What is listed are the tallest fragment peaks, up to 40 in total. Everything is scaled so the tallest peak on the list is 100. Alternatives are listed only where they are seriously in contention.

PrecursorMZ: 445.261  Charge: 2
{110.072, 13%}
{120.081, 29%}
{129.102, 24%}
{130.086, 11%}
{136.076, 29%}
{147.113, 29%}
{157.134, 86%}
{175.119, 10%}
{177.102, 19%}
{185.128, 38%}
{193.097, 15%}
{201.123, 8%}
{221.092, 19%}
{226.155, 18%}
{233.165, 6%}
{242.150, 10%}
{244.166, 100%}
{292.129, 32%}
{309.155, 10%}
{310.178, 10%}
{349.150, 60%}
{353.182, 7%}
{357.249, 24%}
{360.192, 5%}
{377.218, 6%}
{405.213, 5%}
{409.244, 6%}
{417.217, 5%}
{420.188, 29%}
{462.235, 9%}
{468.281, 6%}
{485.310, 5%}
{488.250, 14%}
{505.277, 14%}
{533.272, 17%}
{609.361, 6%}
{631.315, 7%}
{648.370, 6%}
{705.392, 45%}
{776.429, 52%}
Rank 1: IAGYQLPK (prob. 0.99)
Monoisotopic mass: 888.5069 Da
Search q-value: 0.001
Stretches of unproven order: none
Ion assignments: [(129.102, "y1-H2O"), (130.086, "y1-NH3"), (136.076, "immonium Y"), (147.113, "y1"), (157.134, "a2"), (185.128, "b2"), (193.097, "GY-CO internal"), (221.092, "GY internal"), (226.155, "y2-H2O"), (242.150, "b3"), (244.166, "y2"), (292.129, "YQ internal"), (349.150, "GYQ internal"), (357.249, "y3"), (377.218, "a4"), (405.213, "b4"), (420.188, "AGYQ internal"), (462.235, "GYQL internal"), (468.281, "y4-NH3"), (485.310, "y4"), (505.277, "a5"), (533.272, "b5"), (648.370, "y5"), (705.392, "y6"), (776.429, "y7")]

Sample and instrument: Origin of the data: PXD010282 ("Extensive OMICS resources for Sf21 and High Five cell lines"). Species listed for the study: Spodoptera frugiperda and Trichoplusia ni. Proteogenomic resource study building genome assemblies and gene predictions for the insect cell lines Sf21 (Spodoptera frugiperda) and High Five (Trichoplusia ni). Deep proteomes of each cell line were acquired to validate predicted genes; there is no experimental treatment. Recorded for this sample: strain: Sf21; material: cells; extract: tryptic peptides, high pH reversed-phase prefractionated; method: MaxQuant Andromeda peak list, HCD FTMS. The digestion used trypsin. Fragment m/z values are singly charged equivalents where a charge could be assigned, and as recorded otherwise.